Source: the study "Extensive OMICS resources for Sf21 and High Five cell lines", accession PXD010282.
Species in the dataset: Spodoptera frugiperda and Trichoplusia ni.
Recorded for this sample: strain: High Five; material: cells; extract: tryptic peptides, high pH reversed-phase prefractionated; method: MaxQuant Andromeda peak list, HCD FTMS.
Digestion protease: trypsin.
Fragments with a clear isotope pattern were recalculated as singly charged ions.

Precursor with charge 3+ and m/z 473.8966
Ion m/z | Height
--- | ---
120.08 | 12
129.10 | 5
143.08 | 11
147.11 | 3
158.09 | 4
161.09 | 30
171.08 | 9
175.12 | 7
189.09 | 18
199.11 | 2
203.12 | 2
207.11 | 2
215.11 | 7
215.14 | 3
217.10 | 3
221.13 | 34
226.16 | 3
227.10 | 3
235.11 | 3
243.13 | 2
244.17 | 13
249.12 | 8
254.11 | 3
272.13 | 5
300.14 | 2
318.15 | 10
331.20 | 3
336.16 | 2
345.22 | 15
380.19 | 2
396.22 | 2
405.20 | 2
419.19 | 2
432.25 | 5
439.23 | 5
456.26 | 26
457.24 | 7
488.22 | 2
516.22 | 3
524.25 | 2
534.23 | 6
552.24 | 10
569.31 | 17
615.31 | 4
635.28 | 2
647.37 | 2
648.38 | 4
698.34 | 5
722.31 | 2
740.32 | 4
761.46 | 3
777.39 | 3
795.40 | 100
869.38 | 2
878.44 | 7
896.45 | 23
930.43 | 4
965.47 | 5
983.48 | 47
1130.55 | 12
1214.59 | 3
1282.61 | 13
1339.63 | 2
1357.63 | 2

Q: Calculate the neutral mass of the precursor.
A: Applying (m/z − 1.00728) × 3 yields 1418.668 Da.

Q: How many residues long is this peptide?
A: The peptide is 13 residues long.

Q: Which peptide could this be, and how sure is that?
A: {"TSTFSTPEHSTPK": "confident, 99%"}

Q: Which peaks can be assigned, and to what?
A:
  120.08 F immonium
  129.10 y1-H2O
  147.11 y1
  161.09 a2
  171.08 b2-H2O
  189.09 b2
  199.11 internal-TP
  207.11 internal-FS-CO
  217.10 internal-FS-H2O
  221.13 internal-TF-CO
  226.16 y2-H2O
  227.10 internal-PE
  235.11 internal-FS
  244.17 y2
  249.12 internal-TF
  272.13 b3-H2O
  318.15 internal-STF-H2O
  336.16 internal-STF
  419.19 b4-H2O
  432.25 y4
  552.24 internal-PEHST
  569.31 y5
  698.34 y6
  777.39 y7-H2O
  795.40 y7
  878.44 y8-H2O
  896.45 y8
  965.47 y9-H2O
  983.48 y9
  1130.55 y10

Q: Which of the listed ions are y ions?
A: y1, y2, y4, y5, y6, y7, y8, y9 and y10.

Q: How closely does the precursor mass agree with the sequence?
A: The calculated m/z comes out at 473.8965, for an error of +0.1 ppm.